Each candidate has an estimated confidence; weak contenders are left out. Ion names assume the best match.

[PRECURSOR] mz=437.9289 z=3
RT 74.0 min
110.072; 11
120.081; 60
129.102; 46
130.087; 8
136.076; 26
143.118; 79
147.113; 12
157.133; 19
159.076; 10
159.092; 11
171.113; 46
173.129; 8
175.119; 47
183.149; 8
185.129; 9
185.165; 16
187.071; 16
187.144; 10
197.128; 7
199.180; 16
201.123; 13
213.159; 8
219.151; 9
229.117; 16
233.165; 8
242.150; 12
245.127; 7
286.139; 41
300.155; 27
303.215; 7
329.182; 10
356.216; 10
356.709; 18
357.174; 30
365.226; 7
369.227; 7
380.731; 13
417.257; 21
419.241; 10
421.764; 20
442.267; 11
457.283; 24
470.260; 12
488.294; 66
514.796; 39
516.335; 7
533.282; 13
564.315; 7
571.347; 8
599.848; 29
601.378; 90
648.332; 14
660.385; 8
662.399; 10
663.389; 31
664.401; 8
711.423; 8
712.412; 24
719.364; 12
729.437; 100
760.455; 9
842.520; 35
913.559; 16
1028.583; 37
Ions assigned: 729.437 y6 | 601.378 y5 | 143.118 a2 | 488.294 y4 | 175.119 y1 | 171.113 b2 | 286.139 internal GID | 514.796 y9(2+) | 1028.583 y9 | 842.520 y7 | 357.174 internal GIDA | 599.848 y11(2+) | 300.155 internal IDA | 712.412 y6-NH3 | 457.283 y8(2+) | 417.257 y3 | 421.764 y7(2+) | 157.133 internal AL-CO | 356.709 y6-NH3(2+) | 187.071 internal DA | 229.117 internal ID | 913.559 y8 | 201.123 internal ID-CO | 470.260 b5 | 242.150 internal LQ | 442.267 a5 | 159.076 internal DA-CO | 185.129 internal AL | 303.215 y2
Putative peptide: LGIDALQLANKR
Match confidence: firm, 99%
Alternatives: none
Formula: C57H102N18O17 | Calculated mass: 1310.7670 Da | Precursor mass error: -1.6 ppm | Bond coverage: 11 of 11 | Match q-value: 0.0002 | Source protein: Phosphoglycerate kinase (GEV33_006554, A0A8J6HLK6) | Residues: 6-17 | Measured neutral mass: 1310.765 Da | Order not shown by the fragments: none

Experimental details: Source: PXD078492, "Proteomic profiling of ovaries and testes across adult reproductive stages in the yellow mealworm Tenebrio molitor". Organism(s): Tenebrio molitor. Gonad proteins digested to peptides; EASY-nLC 1200 with C18 trap and 15 cm analytical column, 120-min gradient, Q Exactive HF, data-dependent acquisition. Sample details: material: ovary; time: 1 days post-eclosion. The peptides come from proteins digested with trypsin. The spectra come from Q Exactive HF, and fragmentation was by HCD.